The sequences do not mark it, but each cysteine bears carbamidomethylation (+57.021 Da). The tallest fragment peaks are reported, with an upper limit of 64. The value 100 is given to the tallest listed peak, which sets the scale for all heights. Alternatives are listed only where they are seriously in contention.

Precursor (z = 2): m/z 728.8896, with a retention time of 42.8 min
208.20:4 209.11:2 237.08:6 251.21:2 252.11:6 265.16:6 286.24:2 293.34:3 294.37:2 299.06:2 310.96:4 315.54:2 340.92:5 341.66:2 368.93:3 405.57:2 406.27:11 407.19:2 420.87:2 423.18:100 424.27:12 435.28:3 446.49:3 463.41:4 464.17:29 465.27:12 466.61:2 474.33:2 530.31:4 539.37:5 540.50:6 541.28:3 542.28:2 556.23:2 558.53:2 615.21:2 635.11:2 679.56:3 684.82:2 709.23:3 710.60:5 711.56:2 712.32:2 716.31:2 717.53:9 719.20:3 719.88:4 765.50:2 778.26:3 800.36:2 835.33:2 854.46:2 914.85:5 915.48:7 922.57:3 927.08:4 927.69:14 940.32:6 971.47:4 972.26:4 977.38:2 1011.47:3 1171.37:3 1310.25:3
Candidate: GEVDEPISIAWLK
Est. probability: 99%
Other contenders: none
Monoisotopic mass: 1455.7609 Da
Precursor error: +2.5 ppm
Bond coverage: 4 of 12
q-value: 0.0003
Observed mass: 1455.765 Da
Residues the ladder does not order: G1-V3, D4-E5, P6-I7, S8-A10, W11-K13
Marked peaks:
208.20 4 none
209.11 2 none
237.08 6 none
251.21 2 none
252.11 6 none
265.16 6 none
286.24 2 b_3
293.34 3 none
294.37 2 none
299.06 2 none
310.96 4 none
315.54 2 none
340.92 5 none
341.66 2 none
368.93 3 none
405.57 2 none
406.27 11 none
407.19 2 none
420.87 2 none
423.18 100 none
424.27 12 none
435.28 3 none
446.49 3 y_3
463.41 4 none
464.17 29 y_8(2+)
465.27 12 none
466.61 2 none
474.33 2 none
530.31 4 b_5
539.37 5 none
540.50 6 none
541.28 3 none
542.28 2 none
556.23 2 none
558.53 2 none
615.21 2 none
635.11 2 none
679.56 3 none
684.82 2 none
709.23 3 none
710.60 5 none
711.56 2 none
712.32 2 none
716.31 2 none
717.53 9 y_6
719.20 3 none
719.88 4 none
765.50 2 none
778.26 3 none
800.36 2 none
835.33 2 none
854.46 2 none
914.85 5 none
915.48 7 none
922.57 3 b_9-H2O
927.08 4 none
927.69 14 y_8
940.32 6 none
971.47 4 none
972.26 4 none
977.38 2 none
1011.47 3 b_10
1171.37 3 none
1310.25 3 none

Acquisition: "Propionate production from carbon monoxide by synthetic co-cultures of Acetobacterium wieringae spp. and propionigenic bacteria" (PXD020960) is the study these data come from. Species in the dataset: Acetobacterium wieringae and Anaerotignum neopropionicum DSM 3847. Proteolytic enzyme: trypsin. Acquired on LTQ Orbitrap with CID. The fragment scans are low resolution (about ±0.5 m/z).